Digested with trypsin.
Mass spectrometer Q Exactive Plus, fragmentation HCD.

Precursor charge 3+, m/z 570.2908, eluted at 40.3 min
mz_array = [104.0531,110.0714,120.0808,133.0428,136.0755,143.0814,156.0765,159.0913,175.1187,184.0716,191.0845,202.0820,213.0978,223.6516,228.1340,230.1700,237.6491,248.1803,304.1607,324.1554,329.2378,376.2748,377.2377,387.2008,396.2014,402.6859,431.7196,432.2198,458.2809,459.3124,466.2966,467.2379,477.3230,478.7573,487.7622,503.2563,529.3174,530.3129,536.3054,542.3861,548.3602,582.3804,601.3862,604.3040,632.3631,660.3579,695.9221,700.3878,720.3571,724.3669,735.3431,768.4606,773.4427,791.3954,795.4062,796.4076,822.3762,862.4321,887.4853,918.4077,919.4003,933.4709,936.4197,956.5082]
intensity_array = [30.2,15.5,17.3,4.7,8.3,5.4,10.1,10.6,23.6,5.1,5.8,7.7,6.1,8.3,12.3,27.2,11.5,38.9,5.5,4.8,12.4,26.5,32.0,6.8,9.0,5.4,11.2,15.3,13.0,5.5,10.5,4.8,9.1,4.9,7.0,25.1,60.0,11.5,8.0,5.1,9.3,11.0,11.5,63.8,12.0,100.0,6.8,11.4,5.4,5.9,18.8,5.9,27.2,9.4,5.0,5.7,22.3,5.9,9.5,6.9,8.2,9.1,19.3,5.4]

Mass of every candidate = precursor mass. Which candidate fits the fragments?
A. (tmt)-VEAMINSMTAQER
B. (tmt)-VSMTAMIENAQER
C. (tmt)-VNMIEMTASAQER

Answer: A, (tmt)-VEAMINSMTAQER. Matched b and y ions stand at 14 for A, 5 for B and 5 for C.

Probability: 99%
Peak annotations:
  175.1187 y1
  304.1607 y2
  432.2198 y3
  503.2563 y4
  604.3040 y5
  735.3431 y6
  822.3762 y7
  936.4197 y8
  329.2378 b1
  458.2809 b2
  529.3174 b3
  660.3579 b4
  773.4427 b5
  887.4853 b6
  402.6859 y7-H2O(2+)
  918.4077 y8-H2O
  919.4003 y8-NH3
  956.5082 b7-H2O
  632.3631 a4
  184.0716 int(NS-H2O)
  202.0820 int(NS)
  228.1340 int(IN)
  104.0531 M immonium
  230.1700 whole tag